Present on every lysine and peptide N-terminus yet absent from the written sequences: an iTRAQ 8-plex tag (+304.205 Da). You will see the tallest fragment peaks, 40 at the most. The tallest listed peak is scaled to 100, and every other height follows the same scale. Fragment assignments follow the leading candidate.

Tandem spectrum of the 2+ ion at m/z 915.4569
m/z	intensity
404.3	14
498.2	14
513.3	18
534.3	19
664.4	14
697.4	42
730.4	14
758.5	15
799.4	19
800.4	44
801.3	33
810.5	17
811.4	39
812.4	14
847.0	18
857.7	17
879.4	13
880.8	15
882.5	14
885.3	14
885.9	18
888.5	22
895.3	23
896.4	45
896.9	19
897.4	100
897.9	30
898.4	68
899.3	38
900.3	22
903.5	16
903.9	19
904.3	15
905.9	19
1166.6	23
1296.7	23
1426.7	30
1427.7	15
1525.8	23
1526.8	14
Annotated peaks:
534.3	y4
1166.6	y10
1426.7	y12 +ME
404.3	b1 +V
664.4	b3 +ME
1296.7	b9
1427.7	y12 isotope
Match: VMEGLEAFDDLMR
Reliability: strong, 90%
Elemental formula: C72[13C]7H128N19[15N]O25S2
Share of listed intensity explained: 14%
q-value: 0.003
Stretches of unproven order: M2-E3, G4-D9, D10-R13

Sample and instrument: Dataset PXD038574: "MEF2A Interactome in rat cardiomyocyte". Organism(s): Rattus norvegicus. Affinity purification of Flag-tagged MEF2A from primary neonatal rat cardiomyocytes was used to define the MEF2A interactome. The sample was digested using trypsin. The spectra come from Orbitrap Fusion, and fragmentation was by CID. Fragment masses are of low resolution, good to about 0.5 m/z.